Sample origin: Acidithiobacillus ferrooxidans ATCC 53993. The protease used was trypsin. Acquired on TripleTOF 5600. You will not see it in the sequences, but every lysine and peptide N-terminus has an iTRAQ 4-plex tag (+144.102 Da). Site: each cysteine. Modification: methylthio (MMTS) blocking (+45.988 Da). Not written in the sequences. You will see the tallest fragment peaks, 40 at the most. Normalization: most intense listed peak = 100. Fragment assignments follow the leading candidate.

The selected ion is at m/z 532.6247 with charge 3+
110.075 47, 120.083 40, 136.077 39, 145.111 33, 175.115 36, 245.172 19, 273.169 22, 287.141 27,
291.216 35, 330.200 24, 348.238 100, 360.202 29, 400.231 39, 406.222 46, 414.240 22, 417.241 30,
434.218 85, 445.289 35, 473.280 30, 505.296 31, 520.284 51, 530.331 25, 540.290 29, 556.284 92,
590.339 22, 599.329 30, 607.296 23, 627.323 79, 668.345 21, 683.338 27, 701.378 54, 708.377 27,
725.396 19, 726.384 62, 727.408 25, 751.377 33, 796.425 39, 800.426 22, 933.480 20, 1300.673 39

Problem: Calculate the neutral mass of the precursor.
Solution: It comes to 1594.852 Da, via (m/z − 1.00728) × 3.

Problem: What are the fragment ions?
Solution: 291.22 [y1 +K] | 348.24 [y2 +G] | 520.28 [y4 +GD] | 683.34 [y5 +Y] | 796.43 [y6 +L] | 434.22 [b3 +TGM] | 701.38 [b6 +VPA] | 406.22 [a3] | 136.08 [imm. Y]

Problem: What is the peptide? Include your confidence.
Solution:
1) TGMVPAVLYGDGK (confident, 99%)

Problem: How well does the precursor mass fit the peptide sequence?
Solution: Against the calculated m/z of 532.6284, the error is -6.9 ppm.

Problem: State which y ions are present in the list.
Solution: y1, y2, y4, y5 and y6.